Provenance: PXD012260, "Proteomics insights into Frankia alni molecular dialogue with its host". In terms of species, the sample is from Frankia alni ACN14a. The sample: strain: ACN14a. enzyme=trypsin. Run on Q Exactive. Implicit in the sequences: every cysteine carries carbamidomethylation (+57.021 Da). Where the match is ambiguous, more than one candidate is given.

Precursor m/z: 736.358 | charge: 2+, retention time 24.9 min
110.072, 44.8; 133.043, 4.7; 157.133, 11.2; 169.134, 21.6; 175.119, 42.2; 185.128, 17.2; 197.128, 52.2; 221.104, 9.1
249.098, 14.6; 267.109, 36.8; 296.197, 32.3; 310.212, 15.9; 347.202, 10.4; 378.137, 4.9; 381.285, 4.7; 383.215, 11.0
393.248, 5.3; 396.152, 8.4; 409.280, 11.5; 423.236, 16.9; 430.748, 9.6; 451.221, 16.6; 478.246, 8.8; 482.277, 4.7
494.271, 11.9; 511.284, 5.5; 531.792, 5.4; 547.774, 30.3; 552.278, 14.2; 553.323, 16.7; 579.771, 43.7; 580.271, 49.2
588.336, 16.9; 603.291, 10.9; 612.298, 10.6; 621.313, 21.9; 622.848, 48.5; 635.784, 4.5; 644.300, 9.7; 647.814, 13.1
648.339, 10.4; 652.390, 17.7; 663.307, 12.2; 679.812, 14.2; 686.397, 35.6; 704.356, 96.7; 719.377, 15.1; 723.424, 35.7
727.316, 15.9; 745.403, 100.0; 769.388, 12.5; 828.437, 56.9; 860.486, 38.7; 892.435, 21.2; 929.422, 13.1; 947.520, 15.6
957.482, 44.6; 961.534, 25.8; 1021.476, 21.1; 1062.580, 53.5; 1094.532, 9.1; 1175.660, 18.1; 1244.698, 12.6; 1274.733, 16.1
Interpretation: LAEHEM[+15.9949]PGLMATR [very strong]
Formula: C61H102N18O20S2
Calculated mass: 1470.6959 Da
Bonds covered: 10 of 12
Source protein: Adenosylhomocysteinase (ahcY, Q0RAY6)
Location: 11-23
Peak assignments:
y1 175.119
y3 347.202
y4 478.246
y6 648.339
y7 745.403
y8 892.435
y9 1021.476
y10^2 579.771
y11^2 644.300
y12^2 679.812
b2 185.128
b4 451.221
b5 580.271
b6 727.316
y8-CH4SO 828.437
y9-CH4SO 957.482
y10-CH4SO 1094.532
y10-CH4SO^2 547.774
y11-CH4SO^2 612.298
y11-NH3^2 635.784
y12-CH4SO^2 647.814
b6-CH4SO 663.307
a2 157.133
a4 423.236
a5 552.278
prec-CH4SO^2 704.356
int EHE-H2O 378.137
int EHE 396.152
imm H 110.072